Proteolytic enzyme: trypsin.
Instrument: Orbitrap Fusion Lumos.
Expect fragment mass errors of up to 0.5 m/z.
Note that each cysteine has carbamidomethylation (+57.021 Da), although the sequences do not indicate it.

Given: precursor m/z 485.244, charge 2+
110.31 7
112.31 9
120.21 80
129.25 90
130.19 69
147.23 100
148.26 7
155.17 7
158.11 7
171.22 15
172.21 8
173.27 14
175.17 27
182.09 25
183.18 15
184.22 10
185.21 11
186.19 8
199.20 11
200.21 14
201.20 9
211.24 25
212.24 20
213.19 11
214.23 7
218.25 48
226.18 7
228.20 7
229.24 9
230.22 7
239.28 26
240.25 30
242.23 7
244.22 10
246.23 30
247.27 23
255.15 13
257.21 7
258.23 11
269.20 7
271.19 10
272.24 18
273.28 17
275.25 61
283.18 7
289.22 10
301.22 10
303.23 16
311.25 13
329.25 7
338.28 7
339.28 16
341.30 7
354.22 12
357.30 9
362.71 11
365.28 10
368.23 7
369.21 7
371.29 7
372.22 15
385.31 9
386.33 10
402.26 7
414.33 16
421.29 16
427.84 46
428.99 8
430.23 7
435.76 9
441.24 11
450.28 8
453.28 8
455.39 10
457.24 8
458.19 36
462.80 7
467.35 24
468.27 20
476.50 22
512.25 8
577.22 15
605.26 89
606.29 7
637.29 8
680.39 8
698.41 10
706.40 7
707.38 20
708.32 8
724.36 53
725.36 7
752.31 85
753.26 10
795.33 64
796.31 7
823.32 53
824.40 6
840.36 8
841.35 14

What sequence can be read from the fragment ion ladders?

At charge 2+, a precursor m/z of 485.244 gives a neutral mass of 968.473 Da.

y series, read from the C-terminus, beginning at water plus a proton (19.018):
y1 147.23: +128.21 = K/Q
y2 218.25: +71.02 = A
y3 365.28: +147.03 = F
y4 512.25: +146.97 = F
y ion 698.41: +186.16 = a mass that would fit W, or A + D, or E + G, or S + V
The last y ion falls 271.07 short of MH+, which corresponds to a mass that would fit D + R

b ions in order from the N-terminus, measured from a proton (1.007):
b2 272.24: +271.23 = a mass that would fit D + R
b3 329.25: +57.01 = G
b4 458.19: +128.94 = E
b5 605.26: +147.07 = F
b6 752.31: +147.05 = F
b7 823.32: +71.01 = A
From the last b ion up to MH+ less water: 128.15 = K/Q

Reading, N- to C-terminus: [gap 271.23]GEFFA(K/Q) (unresolved stretches are given as masses).

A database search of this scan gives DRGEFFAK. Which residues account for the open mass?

271.23 = DR (calculated 271.128)
Total: 968.472 Da calculated, 968.473 Da from the precursor.

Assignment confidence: near certain, 99%
Explained peaks: 147.23: y1, 605.26: b5, 752.31: b6, 120.21: imm F, 823.32: b7, 218.25: y2, 427.84: y7^2, 458.19: b4, 476.50: p-H2O^2, 272.24: b2, 255.15: b2-NH3, 301.22: a3, 365.28: y3, 753.26: b6 M+1, 698.41: y6, 244.22: a2, 512.25: y4, 606.29: b5 M+1, 329.25: b3, 824.40: b7 M+1